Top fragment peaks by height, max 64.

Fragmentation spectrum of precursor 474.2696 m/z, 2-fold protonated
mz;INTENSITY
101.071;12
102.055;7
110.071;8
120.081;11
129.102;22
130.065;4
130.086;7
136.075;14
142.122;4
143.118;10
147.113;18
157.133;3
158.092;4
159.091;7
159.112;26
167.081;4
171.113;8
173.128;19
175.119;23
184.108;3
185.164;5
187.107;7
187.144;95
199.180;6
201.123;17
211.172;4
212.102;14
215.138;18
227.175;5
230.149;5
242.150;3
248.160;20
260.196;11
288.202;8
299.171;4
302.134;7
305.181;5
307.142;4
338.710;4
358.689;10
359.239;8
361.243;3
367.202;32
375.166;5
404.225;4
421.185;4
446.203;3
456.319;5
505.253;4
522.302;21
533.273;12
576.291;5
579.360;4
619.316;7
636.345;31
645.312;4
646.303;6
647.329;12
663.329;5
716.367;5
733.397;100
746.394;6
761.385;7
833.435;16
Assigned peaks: 175.119: y1+ +R, 288.202: y2+ +I, 359.239: y3+ +A, 522.302: y4+ +Y, 636.345: y5+ +N, 733.397: y6+ +P, 367.202: y6++, 215.138: b2+ +TI, 158.092: y1-NH3+, 619.316: y5-NH3+, 716.367: y6-NH3+, 358.689: y6-NH3++, 187.144: a2+, 184.108: PN-CO internal, 212.102: PN internal, 375.166: PNY internal, 446.203: PNYA internal, 136.075: Imm-Y
Possible identities:
1. TIPNYAIR | 0.99
Explained intensity: 52%
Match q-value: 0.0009
Observed mass: 946.525 Da
Order taken from the database: T1-I2

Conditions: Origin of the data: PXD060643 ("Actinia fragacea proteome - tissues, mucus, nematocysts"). In terms of species, the sample is from Actinia fragacea. enzyme=trypsin. Source instrument: Q Exactive HF.